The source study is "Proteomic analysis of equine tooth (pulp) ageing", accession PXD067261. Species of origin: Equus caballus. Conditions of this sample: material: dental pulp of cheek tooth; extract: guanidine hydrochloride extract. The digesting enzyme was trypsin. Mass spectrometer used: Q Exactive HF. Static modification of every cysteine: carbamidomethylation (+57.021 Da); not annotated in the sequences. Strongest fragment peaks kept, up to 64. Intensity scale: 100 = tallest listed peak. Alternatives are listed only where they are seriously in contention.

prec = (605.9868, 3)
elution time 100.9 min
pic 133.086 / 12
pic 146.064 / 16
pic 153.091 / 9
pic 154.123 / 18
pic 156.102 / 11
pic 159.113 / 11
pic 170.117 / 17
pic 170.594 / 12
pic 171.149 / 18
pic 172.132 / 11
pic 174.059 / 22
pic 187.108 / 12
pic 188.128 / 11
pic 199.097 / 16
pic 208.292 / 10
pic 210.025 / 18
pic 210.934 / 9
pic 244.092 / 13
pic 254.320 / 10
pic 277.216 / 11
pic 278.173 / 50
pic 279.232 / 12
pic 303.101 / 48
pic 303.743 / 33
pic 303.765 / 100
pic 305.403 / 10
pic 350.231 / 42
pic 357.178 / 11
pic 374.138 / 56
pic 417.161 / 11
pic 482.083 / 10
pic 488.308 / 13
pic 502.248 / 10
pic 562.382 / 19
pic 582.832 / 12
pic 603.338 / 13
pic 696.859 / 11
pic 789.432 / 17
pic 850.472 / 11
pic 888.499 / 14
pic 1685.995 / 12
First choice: [+42.0106]-MEAVLNEVVSVDDLLK
Match probability: 0.90
Next best: none
Monoisotopic mass: 1814.9336 Da; Backbone bonds with an ion: 7 of 15; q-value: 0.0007; Neutral mass: 1814.939 Da; Residues the ladder does not order: V4-V8, S10-V11, D13-K16
Explained peaks:
a1 146.064
b1 174.059
b2 303.101
internal LNE 357.178
b3 374.138
internal SVDD 417.161
y4 488.308
y5 603.338
y7 789.432
y8 888.499